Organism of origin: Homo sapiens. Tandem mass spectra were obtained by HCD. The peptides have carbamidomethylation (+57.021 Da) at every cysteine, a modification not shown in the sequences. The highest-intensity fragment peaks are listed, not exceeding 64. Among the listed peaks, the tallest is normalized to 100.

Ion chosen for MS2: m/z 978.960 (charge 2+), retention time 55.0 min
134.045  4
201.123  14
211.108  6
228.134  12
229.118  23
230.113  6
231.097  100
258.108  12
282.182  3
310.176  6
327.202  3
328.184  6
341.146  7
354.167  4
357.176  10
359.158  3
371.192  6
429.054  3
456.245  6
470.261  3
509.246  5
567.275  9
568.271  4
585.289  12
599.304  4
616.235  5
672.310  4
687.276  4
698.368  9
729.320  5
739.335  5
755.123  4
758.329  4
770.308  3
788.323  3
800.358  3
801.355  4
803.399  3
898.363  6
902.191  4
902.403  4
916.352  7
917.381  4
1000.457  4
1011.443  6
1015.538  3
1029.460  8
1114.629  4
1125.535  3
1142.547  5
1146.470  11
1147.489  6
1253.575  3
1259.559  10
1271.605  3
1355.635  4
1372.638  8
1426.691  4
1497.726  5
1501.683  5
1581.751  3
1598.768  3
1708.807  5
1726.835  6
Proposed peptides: {"EVVQELIDEYHAATQPD": "very high, 99%"}
Modifications: none
Molecular formula: C85H129N21O32
Intensity explained: 72%
Bonds covered: 14 of 16
Neutral mass: 1955.905 Da
Order not shown by the fragments: E1-V2, D8-E9
Assigned peaks: y1 134.05; y2 231.10; y3 359.16; y7 739.34; y8 902.40; y10 1146.47; y11 1259.56; y12 1372.64; y13 1501.68; b2 229.12; b3 328.18; b4 456.25; b5 585.29; b6 698.37; b11 1355.64; b12 1426.69; b13 1497.73; b14 1598.77; b15 1726.84; y3-18 341.15; b2-18 211.11; b3-18 310.18; b5-18 567.28; b14-17 1581.75; b15-18 1708.81; a2 201.12; internal VQ 228.13; internal TQ 230.11; internal QE 258.11; internal VVQ 327.20; internal VQE 357.18; internal QEL 371.19; internal VQEL 470.26